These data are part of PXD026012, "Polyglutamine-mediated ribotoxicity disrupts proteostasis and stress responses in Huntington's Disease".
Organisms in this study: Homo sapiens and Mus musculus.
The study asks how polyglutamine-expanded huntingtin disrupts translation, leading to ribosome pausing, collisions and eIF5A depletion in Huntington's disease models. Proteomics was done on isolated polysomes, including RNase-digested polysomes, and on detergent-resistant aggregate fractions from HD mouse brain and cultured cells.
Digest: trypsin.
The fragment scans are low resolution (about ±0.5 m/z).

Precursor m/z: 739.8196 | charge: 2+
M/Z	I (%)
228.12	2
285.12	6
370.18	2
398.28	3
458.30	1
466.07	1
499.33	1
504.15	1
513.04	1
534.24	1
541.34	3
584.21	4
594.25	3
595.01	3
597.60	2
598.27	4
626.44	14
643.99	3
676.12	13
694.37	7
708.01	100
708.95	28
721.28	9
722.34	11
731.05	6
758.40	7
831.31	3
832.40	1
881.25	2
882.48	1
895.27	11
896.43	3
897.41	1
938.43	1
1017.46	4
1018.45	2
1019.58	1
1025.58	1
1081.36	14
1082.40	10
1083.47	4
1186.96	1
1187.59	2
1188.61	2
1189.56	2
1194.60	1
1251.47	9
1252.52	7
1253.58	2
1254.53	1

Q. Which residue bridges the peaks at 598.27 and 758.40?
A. Gap 160.13: cysteine (C) with carbamidomethylation, residue mass 160.03.

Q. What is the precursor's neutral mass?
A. The neutral mass is 1477.625 Da, from (m/z − 1.00728) × 2.

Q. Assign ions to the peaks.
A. b(3) 285.12, a(4) 370.18, b(4) 398.28, b(5) 584.21, y(5) 598.27, y(10)++ 626.44, y(11)++ 676.12, b(6) 721.28, y(6) 758.40, b(7) 881.25, y(7) 895.27, y(7) 13C 896.43, b(8) 938.43, y(8) 1081.36, y(8) 13C 1082.40, y(10) 1251.47, y(10) 13C 1252.52

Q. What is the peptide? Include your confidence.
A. (cam)-AVGIWHC(cam)GSC(cam)M(ox)K - 90%